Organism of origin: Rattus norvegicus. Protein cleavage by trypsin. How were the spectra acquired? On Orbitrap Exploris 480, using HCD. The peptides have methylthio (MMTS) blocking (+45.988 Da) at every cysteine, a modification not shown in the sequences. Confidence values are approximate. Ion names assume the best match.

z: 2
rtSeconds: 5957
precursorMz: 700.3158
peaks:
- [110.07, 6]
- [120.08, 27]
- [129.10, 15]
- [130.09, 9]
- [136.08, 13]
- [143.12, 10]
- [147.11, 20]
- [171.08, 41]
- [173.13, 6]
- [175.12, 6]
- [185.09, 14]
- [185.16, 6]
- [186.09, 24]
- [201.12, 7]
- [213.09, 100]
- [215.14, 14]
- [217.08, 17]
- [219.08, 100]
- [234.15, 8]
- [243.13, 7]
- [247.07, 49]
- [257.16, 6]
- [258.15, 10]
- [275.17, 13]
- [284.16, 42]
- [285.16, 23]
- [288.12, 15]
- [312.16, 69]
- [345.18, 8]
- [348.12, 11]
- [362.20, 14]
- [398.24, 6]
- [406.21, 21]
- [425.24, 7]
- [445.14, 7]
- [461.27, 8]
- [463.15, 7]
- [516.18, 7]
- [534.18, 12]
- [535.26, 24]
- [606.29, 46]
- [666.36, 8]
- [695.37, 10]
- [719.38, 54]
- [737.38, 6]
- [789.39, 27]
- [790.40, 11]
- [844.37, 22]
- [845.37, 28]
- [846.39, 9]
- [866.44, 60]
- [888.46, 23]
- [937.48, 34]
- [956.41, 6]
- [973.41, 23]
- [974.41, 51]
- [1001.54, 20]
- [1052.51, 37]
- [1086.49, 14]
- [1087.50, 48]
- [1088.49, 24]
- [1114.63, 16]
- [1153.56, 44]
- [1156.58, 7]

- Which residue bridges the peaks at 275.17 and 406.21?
  Peak-to-peak difference 131.04; matches methionine (M), residue mass 131.04.

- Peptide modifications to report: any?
  No, none.

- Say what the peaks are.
  * 147.11 = y1 +K
* 275.17 = y2 +Q
* 406.21 = y3 +M
* 535.26 = y4 +E
* 606.29 = y5 +A
* 719.38 = y6 +L
* 866.44 = y7 +F
* 937.48 = y8 +A
* 1052.51 = y9 +D
* 1153.56 = y10 +T
* 247.07 = b2 +DM
* 348.12 = b3 +T
* 463.15 = b4 +D
* 534.18 = b5 +A
* 129.10 = y1-H2O
* 130.09 = y1-NH3
* 257.16 = y2-H2O
* 258.15 = y2-NH3
* 445.14 = b4-H2O
* 516.18 = b5-H2O
* 219.08 = a2
* 217.08 = internal-TD
* 288.12 = internal-TDA
* 120.08 = immonium F

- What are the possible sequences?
  DMTDAFLAEMQK
Confidence: very strong, 99%
Likely also present: GQVLLVGELWER, charge 2, m/z 699.90; its peaks: y1 175.12, b2 186.09, b3 285.16, b4 398.24, y6 789.39, y7 888.46, y8 1001.54, y9 1114.63